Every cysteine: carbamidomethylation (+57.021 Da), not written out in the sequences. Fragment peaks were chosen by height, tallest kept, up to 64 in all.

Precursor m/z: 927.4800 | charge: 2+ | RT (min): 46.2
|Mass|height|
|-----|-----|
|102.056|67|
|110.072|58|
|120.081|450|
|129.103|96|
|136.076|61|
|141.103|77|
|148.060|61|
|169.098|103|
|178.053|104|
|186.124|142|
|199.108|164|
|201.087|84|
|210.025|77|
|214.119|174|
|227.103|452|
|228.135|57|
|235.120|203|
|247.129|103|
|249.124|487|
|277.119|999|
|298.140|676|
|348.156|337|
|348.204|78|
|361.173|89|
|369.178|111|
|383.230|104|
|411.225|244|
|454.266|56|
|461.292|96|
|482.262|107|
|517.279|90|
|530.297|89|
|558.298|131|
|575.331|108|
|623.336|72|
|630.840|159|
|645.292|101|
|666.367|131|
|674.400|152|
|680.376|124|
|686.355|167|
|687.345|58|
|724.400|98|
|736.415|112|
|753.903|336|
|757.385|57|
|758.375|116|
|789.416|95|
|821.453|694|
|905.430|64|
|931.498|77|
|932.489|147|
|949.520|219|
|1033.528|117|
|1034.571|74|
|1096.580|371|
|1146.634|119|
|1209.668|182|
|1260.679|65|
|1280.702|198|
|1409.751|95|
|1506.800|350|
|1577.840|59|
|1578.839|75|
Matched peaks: y1+ +E (148.060) | y2+ +V (247.129) | y3+ +N (361.173) | y6+ +HLI (724.400) | y7+ +P (821.453) | y8+ +Q (949.520) | y9+ +F (1096.580) | y10+ +L (1209.668) | y11+ +A (1280.702) | y12+ +E (1409.751) | y13+ +P (1506.800) | y13++ (753.903) | y14+ +A (1577.840) | y14++ (789.416) | b2+ +FE (277.119) | b3+ +A (348.156) | b6+ +PEA (645.292) | b7+ +L (758.375) | y8-H2O+ (931.498) | y8-NH3+ (932.489) | a2+ (249.124) | int(AP-CO) (141.103) | int(AP) (169.098) | int(NV-CO) (186.124) | int(PE-CO) (199.108) | int(EA) (201.087) | int(NV) (214.119) | int(PE) (227.103) | int(IN) (228.135) | int(PH) (235.120) | int(EAP) (298.140) | int(PHL) (348.204) | int(APEA) (369.178) | int(PEAL) (411.225) | int(PHLI) (461.292) | int(PEALF) (558.298) | int(PHLIN) (575.331) | int(PHLINV) (674.400) | int(PEALFQ) (686.355) | immonium E (102.056) | immonium H (110.072) | immonium F (120.081) | y14+ isotope (1578.839)
Putative peptide: FEAPEALFQPHLINVE
Certainty: 0.99
Alternative assignments: nothing close
Modified residues: none; Formula: C87H128N20O25; Monoisotopic mass: 1852.9359 Da; Precursor error: +5.1 ppm; Explained intensity: 82%; Backbone bonds with an ion: 12 of 15; Protein match: Actin-related protein 2 (ACTR2, P61160); Protein positions: 259-274; Taxon: Homo sapiens; Observed mass: 1852.945 Da; Order not shown by the fragments: F1-E2, H11-I13

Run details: The sample originates from Homo sapiens. The sample: strain: HUVEC; material: endothelial cell lysate immunoprecipitate; treatment: VEGF; time: 60 min; method: nanoLC-MS/MS Q Exactive, label-free DDA. Peptides were fragmented with HCD.